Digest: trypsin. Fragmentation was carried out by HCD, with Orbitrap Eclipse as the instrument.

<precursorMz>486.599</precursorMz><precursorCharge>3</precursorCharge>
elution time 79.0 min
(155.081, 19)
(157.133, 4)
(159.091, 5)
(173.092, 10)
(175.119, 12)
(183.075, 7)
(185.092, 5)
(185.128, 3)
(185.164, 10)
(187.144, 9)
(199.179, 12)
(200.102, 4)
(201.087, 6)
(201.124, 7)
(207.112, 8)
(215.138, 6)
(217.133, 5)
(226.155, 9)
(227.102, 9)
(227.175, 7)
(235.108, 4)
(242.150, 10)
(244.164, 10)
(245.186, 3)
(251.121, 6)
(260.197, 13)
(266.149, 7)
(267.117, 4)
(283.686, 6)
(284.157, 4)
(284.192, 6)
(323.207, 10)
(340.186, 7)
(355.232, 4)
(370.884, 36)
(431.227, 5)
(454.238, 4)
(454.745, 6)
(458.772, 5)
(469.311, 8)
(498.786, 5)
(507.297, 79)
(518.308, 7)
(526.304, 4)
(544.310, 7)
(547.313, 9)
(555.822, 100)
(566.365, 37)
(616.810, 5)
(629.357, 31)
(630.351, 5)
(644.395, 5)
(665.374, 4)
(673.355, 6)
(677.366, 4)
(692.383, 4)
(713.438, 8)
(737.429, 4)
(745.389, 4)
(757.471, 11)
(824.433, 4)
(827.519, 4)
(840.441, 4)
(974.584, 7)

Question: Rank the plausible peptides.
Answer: EAFPPLREPVFR
How sure: confident, 99%

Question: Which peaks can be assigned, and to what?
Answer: 173.092 (a(2)), 175.119 (y(1)), 183.075 (b(2)-H2O), 201.087 (b(2)), 227.102 (int EP), 370.884 (y(9) 3+), 458.772 (y(7) 2+), 498.786 (y(8)-NH3 2+), 507.297 (y(8) 2+), 518.308 (y(4)), 547.313 (y(9)-NH3 2+), 555.822 (y(9) 2+), 629.357 (y(10) 2+)